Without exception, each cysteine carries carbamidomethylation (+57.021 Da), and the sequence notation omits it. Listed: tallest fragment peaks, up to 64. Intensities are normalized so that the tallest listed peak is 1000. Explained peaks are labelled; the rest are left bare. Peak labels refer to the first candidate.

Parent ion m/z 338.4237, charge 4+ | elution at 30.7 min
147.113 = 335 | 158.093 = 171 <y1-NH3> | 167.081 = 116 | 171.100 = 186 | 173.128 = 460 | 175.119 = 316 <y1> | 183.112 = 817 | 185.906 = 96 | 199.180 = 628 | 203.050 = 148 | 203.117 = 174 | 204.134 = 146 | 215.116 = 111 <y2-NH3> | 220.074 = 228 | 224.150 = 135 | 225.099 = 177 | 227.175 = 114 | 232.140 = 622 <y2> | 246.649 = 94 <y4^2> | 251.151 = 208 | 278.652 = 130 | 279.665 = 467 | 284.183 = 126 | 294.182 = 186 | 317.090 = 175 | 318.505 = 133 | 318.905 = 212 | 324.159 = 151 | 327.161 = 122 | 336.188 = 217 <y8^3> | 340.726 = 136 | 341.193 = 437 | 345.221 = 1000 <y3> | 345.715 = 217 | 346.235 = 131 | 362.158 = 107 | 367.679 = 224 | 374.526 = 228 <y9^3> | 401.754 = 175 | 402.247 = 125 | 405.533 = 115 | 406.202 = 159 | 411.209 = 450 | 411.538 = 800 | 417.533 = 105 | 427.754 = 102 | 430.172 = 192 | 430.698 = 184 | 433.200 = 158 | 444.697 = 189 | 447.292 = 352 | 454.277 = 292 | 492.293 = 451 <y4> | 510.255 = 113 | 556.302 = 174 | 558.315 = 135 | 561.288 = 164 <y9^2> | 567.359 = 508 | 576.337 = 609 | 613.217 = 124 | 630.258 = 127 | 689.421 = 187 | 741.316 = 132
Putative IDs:
#1 TQDDRDKFLGR - 0.99
PTMs: none | Molecular formula: C56H91N19O20 | Mass error: -2.3 ppm | Share of listed intensity explained: 21% | Backbone bonds with an ion: 6 of 10 | Precursor neutral mass: 1349.666 Da

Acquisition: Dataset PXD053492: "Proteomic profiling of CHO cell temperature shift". Origin (species): Cricetulus griseus. The sample: strain: CHO-K1 (monoclonal antibody producing); material: cells; medium: SFM-II; treatment: 37 °C (no shift). Protease used: trypsin. Recorded with HCD fragmentation (instrument: Orbitrap Eclipse).